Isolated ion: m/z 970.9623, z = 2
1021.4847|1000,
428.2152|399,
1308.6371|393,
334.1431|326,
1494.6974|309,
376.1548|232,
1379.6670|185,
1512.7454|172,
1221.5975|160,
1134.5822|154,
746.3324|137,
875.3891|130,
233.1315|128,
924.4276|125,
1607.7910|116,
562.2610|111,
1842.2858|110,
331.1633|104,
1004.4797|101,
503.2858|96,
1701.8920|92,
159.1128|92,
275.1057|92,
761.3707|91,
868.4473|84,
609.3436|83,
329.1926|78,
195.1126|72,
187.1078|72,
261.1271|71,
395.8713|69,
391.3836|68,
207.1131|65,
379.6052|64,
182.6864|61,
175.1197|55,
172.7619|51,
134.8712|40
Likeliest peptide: SVM(+15.99)IDASSLPYEENIEK
Estimated probability: 99%
Modifications: oxidation on M3 | Mass error: +0.8 ppm | Explained intensity: 66% | Bond coverage: 11 of 16 | Protein match: tagatose-bisphosphate aldolase (gatY, B0MEG7) | Residues: 103-119 | Observed mass: 1939.910 Da | Order taken from the database: S1-V2, N14-K17
Assigned peaks: y4 503.2858 | y6 761.3707 | y7 924.4276 | y8 1021.4847 | y9 1134.5822 | y10 1221.5975 | y11 1308.6371 | y12 1379.6670 | y13 1494.6974 | y14 1607.7910 | b2 187.1078 | b3 334.1431 | b5 562.2610 | a2 159.1128 | int. M(+15.99)I-CO 233.1315 | int. M(+15.99)I 261.1271 | int. M(+15.99)ID 376.1548 | int. PYEENI 746.3324

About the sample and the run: The study covers Anaerostipes caccae and Pseudoramibacter alactolyticus. Sample details: material: cells; time: mid-exponential phase. The peptides come from proteins digested with trypsin. The peptide ions were fragmented by HCD; the mass spectrometer was Q Exactive.